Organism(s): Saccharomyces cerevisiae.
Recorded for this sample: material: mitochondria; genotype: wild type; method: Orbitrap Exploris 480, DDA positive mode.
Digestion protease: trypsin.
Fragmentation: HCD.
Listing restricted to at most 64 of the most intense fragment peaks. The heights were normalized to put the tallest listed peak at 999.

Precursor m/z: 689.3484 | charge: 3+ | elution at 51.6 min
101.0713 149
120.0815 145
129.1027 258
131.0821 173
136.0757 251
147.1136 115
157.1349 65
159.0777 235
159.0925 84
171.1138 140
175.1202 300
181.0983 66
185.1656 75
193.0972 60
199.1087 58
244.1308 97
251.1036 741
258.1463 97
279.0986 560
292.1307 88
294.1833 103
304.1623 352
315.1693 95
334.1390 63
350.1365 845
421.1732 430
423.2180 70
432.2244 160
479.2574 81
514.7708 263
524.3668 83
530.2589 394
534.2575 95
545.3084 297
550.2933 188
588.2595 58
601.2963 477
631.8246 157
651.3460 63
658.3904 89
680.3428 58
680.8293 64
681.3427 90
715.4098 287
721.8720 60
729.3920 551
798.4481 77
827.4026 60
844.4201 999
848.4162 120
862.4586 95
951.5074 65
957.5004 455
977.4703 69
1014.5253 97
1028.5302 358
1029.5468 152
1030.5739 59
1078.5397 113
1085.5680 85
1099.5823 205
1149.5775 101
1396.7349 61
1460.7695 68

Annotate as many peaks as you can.
  175.1202 y1 +R
  304.1623 y2 +E
  432.2244 y3 +Q
  545.3084 y4 +L
  658.3904 y5 +L
  715.4098 y6 +G
  862.4586 y7 +M[Oxidation]
  977.4703 y8 +D
  1078.5397 y9 +T
  1149.5775 y10 +A
  631.8246 y11++ +L
  1460.7695 y13 +PT
  159.0777 b2 +SA
  258.1463 b3 +V
  315.1693 b4 +G
  798.4481 y7-CH4SO
  844.4201 y7-H2O
  423.2180 y7-NH3++
  1014.5253 y9-CH4SO
  1085.5680 y10-CH4SO
  721.8720 y13-H2O++
  131.0821 a2
  101.0713 immonium Q
  136.0757 immonium Y

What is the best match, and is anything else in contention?
SAVGYQPTLATDM[Oxidation]GLLQER (99%)

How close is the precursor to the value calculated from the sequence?
m/z (calc) = 689.3456; error = +4.0 ppm.